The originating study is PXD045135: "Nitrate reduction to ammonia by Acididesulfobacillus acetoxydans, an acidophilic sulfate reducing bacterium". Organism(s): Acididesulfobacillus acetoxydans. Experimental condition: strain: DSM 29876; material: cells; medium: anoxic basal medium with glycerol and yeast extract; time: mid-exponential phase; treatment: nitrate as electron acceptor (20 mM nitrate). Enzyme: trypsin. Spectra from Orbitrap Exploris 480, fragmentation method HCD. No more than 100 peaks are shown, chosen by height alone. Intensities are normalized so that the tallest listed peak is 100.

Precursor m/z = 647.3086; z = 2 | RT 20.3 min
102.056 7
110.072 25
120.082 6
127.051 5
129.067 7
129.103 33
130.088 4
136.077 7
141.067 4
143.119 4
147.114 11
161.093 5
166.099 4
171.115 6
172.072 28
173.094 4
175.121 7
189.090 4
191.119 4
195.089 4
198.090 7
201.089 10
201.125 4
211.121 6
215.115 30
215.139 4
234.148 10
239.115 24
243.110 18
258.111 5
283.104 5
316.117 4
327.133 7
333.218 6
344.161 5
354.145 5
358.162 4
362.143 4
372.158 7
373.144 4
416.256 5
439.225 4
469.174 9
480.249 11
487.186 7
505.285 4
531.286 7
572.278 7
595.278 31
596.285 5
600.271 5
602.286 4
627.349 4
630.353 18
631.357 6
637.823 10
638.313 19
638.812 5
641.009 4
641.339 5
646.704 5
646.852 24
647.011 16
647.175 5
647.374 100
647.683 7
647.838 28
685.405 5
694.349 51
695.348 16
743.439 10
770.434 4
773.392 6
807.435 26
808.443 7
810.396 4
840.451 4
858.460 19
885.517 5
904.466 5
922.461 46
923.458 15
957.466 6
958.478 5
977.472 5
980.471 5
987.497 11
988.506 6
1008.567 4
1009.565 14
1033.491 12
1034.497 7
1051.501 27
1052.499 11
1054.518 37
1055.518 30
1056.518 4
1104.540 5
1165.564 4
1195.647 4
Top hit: GGGAEDIVDM(ox)VSK
Chance of being right: 99%
PTMs: oxidation on M10
Molecular formula: C52H88N14O22S
Matched intensity: 50%
Bond coverage: 10 of 12
Measured neutral mass: 1292.603 Da
Order not shown by the fragments: none
What each peak is:
* 694.349 = y6
* 922.461 = y8
* 129.103 = y1-H2O
* 595.278 = y5
* 215.115 = a4
* 172.072 = b3
* 1051.501 = y9
* 807.435 = y7
* 638.313 = parent-H2O 2+
* 858.460 = y8-CH4SO
* 630.353 = y6-CH4SO
* 243.110 = b4
* 695.348 = y6 isotope
* 923.458 = y8 isotope
* 1033.491 = y9-H2O
* 1052.499 = y9 isotope
* 480.249 = y4
* 147.114 = y1
* 234.148 = y2
* 743.439 = y7-CH4SO
* 469.174 = b6-H2O
* 372.158 = b5
* 487.186 = b6
* 102.056 = Imm-E
* 808.443 = y7 isotope
* 1034.497 = y9-H2O isotope
* 631.357 = y6-CH4SO isotope
* 333.218 = y3
* 1104.540 = y10-H2O
* 344.161 = a5
* 354.145 = b5-H2O
* 596.285 = y5 isotope
* 258.111 = internal GAE
* 904.466 = y8-H2O
* 638.812 = parent-H2O 2+ isotope
* 600.271 = b7
* 416.256 = y4-CH4SO
* 362.143 = internal VDM(ox)
* 316.117 = internal AED
* 130.088 = y1-NH3
* 358.162 = internal EDI